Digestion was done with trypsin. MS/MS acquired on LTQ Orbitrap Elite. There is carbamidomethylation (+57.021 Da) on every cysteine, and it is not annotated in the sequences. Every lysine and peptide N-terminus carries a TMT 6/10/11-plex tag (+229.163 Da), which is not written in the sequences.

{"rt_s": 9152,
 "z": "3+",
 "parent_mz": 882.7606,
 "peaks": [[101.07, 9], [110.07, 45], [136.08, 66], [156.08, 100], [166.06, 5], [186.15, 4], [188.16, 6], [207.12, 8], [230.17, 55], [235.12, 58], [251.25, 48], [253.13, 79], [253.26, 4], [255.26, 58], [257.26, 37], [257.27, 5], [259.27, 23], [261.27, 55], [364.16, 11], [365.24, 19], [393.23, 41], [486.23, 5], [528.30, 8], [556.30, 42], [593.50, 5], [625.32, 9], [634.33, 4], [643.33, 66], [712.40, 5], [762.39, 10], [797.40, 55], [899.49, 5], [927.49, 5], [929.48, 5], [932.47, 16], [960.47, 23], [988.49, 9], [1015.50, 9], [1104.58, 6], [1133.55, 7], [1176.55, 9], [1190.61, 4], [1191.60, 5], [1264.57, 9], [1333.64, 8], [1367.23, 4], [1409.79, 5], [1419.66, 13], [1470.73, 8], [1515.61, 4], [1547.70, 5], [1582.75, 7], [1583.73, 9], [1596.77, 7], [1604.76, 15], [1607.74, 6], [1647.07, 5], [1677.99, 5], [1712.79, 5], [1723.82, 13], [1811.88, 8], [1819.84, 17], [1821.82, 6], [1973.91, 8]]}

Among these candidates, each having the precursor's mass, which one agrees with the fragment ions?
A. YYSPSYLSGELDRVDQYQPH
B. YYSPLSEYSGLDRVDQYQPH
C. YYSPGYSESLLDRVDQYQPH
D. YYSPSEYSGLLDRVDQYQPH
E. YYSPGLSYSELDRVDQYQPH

YYSPGYSESLLDRVDQYQPH, candidate C. Per candidate, the matched b and y ions number 9 for A, 7 for B, 11 for C, 8 for D and 8 for E.

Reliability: secure, 99%
Assignments:
mz,ion
101.07,immonium Q
110.07,immonium H
136.08,immonium Y
156.08,y1
230.17,intact tag
235.12,y2-H2O
253.13,y2
364.16,y3-NH3
365.24,a1
393.23,b1
486.23,internal DRVD
528.30,a2
556.30,b2
625.32,b3-H2O
643.33,b3
797.40,b5
932.47,a6
960.47,b6
1133.55,b17 2+
1176.55,b8
1470.73,y12
1582.75,y13-NH3
1604.76,b12